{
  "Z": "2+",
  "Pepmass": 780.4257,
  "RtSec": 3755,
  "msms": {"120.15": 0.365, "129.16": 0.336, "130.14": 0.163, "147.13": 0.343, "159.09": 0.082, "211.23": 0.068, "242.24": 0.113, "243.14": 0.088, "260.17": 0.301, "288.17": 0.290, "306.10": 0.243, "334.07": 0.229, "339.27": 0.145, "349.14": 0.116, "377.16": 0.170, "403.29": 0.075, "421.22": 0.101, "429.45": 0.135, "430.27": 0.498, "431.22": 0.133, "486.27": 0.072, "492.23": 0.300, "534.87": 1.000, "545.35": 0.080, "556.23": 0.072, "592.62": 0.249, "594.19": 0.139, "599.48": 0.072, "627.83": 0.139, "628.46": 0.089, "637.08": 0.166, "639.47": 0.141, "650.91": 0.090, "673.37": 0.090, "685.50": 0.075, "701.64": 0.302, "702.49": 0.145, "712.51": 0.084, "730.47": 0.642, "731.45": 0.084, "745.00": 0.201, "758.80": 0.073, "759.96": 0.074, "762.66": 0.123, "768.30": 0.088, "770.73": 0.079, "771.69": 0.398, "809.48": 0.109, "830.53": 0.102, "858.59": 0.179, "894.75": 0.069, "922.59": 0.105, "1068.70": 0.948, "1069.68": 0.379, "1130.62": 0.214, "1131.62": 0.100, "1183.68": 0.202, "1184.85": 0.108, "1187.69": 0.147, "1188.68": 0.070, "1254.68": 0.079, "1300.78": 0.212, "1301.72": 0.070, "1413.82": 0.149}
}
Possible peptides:
1) ASFADPLKGGADGLLK [very high]
Modified residues: none
Monoisotopic mass: 1558.8355 Da
Matched intensity: 79%
Cleavages seen: 14 of 15
Order not shown by the fragments: G10-A11
Assigned peaks: 147.13 [y(1) +K], 260.17 [y(2) +L], 430.27 [y(4) +GL], 545.35 [y(5) +D], 673.37 [y(7) +GA], 730.47 [y(8) +G], 858.59 [y(9) +K], 486.27 [y(10) 2+ +L], 1068.70 [y(11) +P], 534.87 [y(11) 2+], 1183.68 [y(12) +D], 592.62 [y(12) 2+], 1254.68 [y(13) +A], 627.83 [y(13) 2+], 701.64 [y(14) 2+ +F], 745.00 [y(15) 2+ +S], 159.09 [b(2) +AS], 306.10 [b(3) +F], 377.16 [b(4) +A], 492.23 [b(5) +D], 830.53 [b(8) +PLK], 1130.62 [b(12)], 1187.69 [b(13) +G], 1300.78 [b(14) +L], 650.91 [b(14) 2+], 1413.82 [b(15) +L], 129.16 [y(1)-H2O], 242.24 [y(2)-H2O], 599.48 [y(6)-NH3], 712.51 [y(8)-H2O], 288.17 [b(3)-H2O], 349.14 [a(4)], 771.69 [p-H2O 2+], 120.15 [F immonium], 431.22 [y(4) 13C], 731.45 [y(8) 13C], 1069.68 [y(11) 13C], 1131.62 [b(12) 13C], 1184.85 [y(12) 13C], 1188.68 [b(13) 13C], 1301.72 [b(14) 13C]

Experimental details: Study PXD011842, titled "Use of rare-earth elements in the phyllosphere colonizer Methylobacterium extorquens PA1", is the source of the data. The sample was prepared from Methylorubrum extorquens PA1. Cells lysed in 8 M urea by sonication, reduced with TCEP, alkylated with iodoacetamide, trypsin-digested, C18-desalted; nanoLC on a 50 cm EASY-Spray C18 column, Orbitrap Fusion DDA top-speed with HCD and ion-trap MS2. Sample conditions: strain: PA1; material: bacterial cells; setting: in planta (Arabidopsis thaliana phyllosphere). The protease here was trypsin. The fragmentation method was HCD, and the measurements were made on Orbitrap Fusion. Expect fragment mass errors of up to 0.5 m/z.